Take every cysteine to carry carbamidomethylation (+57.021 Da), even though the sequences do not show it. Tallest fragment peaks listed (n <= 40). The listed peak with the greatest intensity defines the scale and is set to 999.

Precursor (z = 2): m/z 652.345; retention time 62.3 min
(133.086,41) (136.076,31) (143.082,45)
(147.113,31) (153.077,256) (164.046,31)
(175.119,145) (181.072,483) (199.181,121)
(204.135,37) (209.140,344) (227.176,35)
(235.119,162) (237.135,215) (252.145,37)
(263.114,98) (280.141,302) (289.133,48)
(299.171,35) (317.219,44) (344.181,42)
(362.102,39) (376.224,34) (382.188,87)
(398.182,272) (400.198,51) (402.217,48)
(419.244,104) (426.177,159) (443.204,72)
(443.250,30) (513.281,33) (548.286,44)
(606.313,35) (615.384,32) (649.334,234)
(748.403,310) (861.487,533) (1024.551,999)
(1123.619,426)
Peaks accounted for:
- 1024.551: y(8)
- 861.487: y(7)
- 181.072: b(1)
- 1123.619: y(9)
- 748.403: y(6)
- 280.141: b(2)
- 153.077: a(1)
- 649.334: y(5)
- 175.119: y(1)
- 419.244: y(3)
- 443.204: b(3)
- 402.217: y(3)-NH3
- 289.133: y(2)-NH3
- 548.286: y(4)
- 344.181: int TEL
- 252.145: a(2)
- 376.224: int VYL
- 136.076: immonium Y
- 443.250: int LVTE
First choice: [Carbamyl]-HVYLVTELMR
Reliability: confident
PTMs: carbamylation on the N-terminus | Molecular formula: C58H94N16O16S | Matched intensity: 68% | Bonds covered: 8 of 9 | Protein match: Ribosomal protein S6 kinase alpha-1 (RPS6KA1, Q15418) | Position in protein: 484-493 | Precursor neutral mass: 1302.675 Da | Order not fixed by the main ion series: L8-M9

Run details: The material is from Homo sapiens. Experimental condition: clinical group: histologically normal; time: adult; material: CD4+ T cells; extract: basic reversed-phase peptide fractionation; method: basic reversed-phase fractionation, LTQ Orbitrap Elite; fraction: 01. The digest was prepared with trypsin. Method used for fragmentation: HCD.